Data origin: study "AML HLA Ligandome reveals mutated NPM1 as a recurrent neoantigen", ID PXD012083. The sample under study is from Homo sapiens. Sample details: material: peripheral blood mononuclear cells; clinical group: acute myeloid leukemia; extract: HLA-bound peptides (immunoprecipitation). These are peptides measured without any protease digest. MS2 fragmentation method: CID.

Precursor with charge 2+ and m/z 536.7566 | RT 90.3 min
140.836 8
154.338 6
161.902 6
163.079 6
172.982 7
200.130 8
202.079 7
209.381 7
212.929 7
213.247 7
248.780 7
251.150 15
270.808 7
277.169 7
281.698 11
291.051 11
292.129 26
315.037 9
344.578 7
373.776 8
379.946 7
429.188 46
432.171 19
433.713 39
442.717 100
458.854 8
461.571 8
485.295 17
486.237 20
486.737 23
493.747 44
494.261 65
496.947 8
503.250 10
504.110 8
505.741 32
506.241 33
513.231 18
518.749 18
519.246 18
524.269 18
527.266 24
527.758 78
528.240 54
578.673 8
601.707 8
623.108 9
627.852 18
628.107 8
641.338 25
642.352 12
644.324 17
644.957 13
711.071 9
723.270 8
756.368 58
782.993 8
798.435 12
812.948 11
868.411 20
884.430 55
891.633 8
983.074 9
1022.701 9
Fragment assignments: y2+ 292.129, y3+ 429.188, y5+ 641.338, y6+ 756.368, y7+ 884.430, y7++ 442.717, y8++ 486.237, b4+ 432.171, b6+ 644.324, b8+ 868.411, y4-H2O+ 524.269, y7-H2O++ 433.713, b5-H2O+ 513.231, precursor-H2O++ 527.758, precursor-NH3++ 528.240, int LH 251.150, y8++ M+1 486.737
Putative IDs: {"TSQDVLHSW": "almost certain"}
Chemical formula: C47H69N13O16
Share of listed intensity explained: 52%
Bonds covered: 7 of 8
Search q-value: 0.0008
Source protein: Cytochrome c oxidase subunit 2 (MT-CO2, P00403)
Protein's organism: Homo sapiens
Measured neutral mass: 1071.499 Da